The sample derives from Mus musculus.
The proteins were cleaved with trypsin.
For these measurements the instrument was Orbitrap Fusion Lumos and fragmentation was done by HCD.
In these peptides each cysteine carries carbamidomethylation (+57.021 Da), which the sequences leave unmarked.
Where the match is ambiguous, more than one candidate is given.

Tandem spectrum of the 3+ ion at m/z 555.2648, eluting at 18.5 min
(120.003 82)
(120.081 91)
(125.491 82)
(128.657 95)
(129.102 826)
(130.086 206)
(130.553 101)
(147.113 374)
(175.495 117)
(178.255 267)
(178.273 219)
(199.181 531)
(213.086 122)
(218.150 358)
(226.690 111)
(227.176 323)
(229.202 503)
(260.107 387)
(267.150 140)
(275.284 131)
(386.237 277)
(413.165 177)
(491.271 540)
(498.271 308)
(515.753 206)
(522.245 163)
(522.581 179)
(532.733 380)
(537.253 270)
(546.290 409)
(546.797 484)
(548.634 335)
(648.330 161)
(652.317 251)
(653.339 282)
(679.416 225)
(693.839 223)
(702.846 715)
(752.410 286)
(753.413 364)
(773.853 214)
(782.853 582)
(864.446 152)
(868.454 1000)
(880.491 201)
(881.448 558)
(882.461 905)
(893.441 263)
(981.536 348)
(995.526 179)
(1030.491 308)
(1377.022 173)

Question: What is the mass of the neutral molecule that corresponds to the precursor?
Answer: Result 1662.773 Da; calc: (m/z − 1.00728) × 3.

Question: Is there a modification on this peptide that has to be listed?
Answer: No, none.

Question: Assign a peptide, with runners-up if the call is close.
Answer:
1. VCTSSVHSESCVIAK	0.99

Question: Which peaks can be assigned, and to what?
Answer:
ion	m/z
y1-H2O+	129.10
y1-NH3+	130.09
y1+	147.11
y2+	218.15
b2+	260.11
y9++	515.75
y14+++	522.25
y14+++ M+1	522.58
y12++	652.32
y13-H2O++	693.84
y13++	702.85
y14-H2O++	773.85
y14++	782.85
y8+	893.44
y9+	1030.49